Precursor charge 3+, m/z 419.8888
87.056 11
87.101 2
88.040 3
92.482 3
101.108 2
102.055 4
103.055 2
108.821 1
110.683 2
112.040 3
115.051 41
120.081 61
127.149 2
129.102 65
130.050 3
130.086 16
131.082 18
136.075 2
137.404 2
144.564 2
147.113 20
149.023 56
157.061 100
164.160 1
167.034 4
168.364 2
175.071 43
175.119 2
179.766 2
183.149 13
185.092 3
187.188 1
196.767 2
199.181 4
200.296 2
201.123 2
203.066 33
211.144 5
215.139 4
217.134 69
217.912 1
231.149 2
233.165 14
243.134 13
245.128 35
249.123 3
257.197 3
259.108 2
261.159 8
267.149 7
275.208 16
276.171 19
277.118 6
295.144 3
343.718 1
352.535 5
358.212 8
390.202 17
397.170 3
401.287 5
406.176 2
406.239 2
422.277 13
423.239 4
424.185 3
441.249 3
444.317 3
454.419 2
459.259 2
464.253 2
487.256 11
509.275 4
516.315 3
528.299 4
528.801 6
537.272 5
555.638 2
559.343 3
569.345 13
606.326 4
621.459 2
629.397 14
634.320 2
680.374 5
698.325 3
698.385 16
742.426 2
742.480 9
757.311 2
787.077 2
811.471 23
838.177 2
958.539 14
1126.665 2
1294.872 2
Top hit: SDPFLEFFKK [very strong]
Error: +0.4 ppm | Share of listed intensity explained: 42% | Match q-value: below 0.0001 | Observed mass: 1256.645 Da | Stretches of unproven order: S1-D2
Marked peaks: y1 = 147.113, y2 = 275.208, y3 = 422.277, y4 = 569.345, y5 = 698.385, y6 = 811.471, y6 2+ = 406.239, y7 = 958.539, y8 2+ = 528.299, y8 3+ = 352.535, b2 = 203.066, y1-H2O = 129.102, y1-NH3 = 130.086, y2-H2O = 257.197, y5-H2O = 680.374, a2 = 175.071, int PFL = 358.212, int FLE = 390.202, int EFF-H2O = 406.176, int FFK = 423.239, int EFF = 424.185, int PFLE = 487.256, int FLEF = 537.272, int PFLEF = 634.320, imm(D) = 88.040, imm(K) = 101.108, imm(E) = 102.055, imm(F) = 120.081

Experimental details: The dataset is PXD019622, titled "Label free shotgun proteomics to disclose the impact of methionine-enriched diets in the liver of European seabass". The sample comes from Dicentrarchus labrax. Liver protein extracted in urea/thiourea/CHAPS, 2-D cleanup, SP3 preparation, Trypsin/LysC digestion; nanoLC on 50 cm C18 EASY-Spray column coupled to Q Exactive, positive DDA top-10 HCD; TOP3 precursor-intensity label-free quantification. Recorded for this sample: material: liver; time: 85 days of feeding. Digestion: trypsin. Spectrometer: Q Exactive.